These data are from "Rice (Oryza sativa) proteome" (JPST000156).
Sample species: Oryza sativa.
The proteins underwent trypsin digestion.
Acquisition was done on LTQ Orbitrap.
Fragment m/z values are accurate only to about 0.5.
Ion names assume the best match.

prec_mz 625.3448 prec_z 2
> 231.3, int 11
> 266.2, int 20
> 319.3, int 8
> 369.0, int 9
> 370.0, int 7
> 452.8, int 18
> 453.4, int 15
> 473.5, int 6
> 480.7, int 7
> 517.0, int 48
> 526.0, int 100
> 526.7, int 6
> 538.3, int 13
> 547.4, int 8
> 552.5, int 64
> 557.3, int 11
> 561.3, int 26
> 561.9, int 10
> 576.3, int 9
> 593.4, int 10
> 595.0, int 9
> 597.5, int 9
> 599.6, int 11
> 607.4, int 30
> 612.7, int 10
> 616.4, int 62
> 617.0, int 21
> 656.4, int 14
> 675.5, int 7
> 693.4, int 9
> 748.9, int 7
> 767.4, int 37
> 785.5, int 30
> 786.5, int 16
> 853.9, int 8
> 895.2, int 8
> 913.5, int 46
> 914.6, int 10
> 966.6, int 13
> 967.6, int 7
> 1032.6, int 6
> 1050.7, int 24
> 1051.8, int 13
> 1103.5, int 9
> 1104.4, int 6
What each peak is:
526.0: y8(2+)
552.5: b9(2+)
616.4: prec-H2O(2+)
517.0: y8-H2O(2+)
913.5: y7
785.5: y6
1050.7: y8
266.2: y2-H2O
786.5: y6+i
656.4: y5
1051.8: y8+i
966.6: b8
557.3: y4
914.6: y7+i
576.3: b5-H2O
1103.5: b9
693.4: b6
319.3: b3-H2O
967.6: b8+i
675.5: b6-H2O
1104.4: b9+i
1032.6: y8-H2O
Top candidate: AKHKEVC(cam)LHK
Probability correct: 99%
PTMs: carbamidomethylation on C7
Formula: C54H92N18O14S
Calculated mass: 1248.6761 Da
Mass error: -0.9 ppm
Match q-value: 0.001
Measured neutral mass: 1248.675 Da